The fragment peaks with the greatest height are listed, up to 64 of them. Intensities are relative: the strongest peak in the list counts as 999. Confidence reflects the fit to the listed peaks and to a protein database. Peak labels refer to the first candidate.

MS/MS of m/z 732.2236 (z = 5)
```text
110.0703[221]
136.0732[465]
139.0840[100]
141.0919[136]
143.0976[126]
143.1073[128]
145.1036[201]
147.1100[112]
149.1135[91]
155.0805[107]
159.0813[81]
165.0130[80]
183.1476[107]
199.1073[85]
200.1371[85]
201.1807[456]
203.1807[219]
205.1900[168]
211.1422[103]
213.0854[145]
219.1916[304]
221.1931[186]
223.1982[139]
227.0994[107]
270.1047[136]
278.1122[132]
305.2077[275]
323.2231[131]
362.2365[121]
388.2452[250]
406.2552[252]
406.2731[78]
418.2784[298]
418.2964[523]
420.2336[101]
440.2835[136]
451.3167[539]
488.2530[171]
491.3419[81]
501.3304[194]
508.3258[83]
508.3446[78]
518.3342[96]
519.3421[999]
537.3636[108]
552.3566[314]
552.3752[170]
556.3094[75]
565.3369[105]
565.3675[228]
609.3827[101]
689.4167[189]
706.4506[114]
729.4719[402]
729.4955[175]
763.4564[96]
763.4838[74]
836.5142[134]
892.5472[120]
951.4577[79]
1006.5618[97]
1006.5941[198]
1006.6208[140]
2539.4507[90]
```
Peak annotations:
| m/z | ion |
|---|---|
| 110.0703 | imm H |
| 136.0732 | imm Y |
| 305.2077 | whole tag |
| 406.2552 | b1 |
| 440.2835 | internal QLVV |
| 451.3167 | y1 |
| 491.3419 | a2 |
| 501.3304 | b2-H2O |
| 519.3421 | b2 |
| 552.3566 | y2 |
| 689.4167 | y3 |
| 729.4719 | b4 |
| 892.5472 | b5 |
| 1006.5941 | b6 |
Possible identities:
1) [iTRAQ8plex]-TIPLYNLTGLSVSNGK[iTRAQ8plex]DQLVVFHTK[iTRAQ8plex]: high, 90%
Modified residues: an iTRAQ 8-plex tag on the N-terminus, an iTRAQ 8-plex tag on K16 and an iTRAQ 8-plex tag on K25 | Chemical formula: C146[13C]21H274N41[15N]3O46 | Share of listed intensity explained: 38% | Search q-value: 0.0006 | Measured neutral mass: 3656.082 Da

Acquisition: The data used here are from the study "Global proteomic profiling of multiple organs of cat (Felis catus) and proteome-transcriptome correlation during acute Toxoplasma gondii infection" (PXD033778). Origin (species): Felis catus. Conditions of this sample: time: 7 days post-infection. Digestion was done with trypsin. Instrument of acquisition: TripleTOF 5600.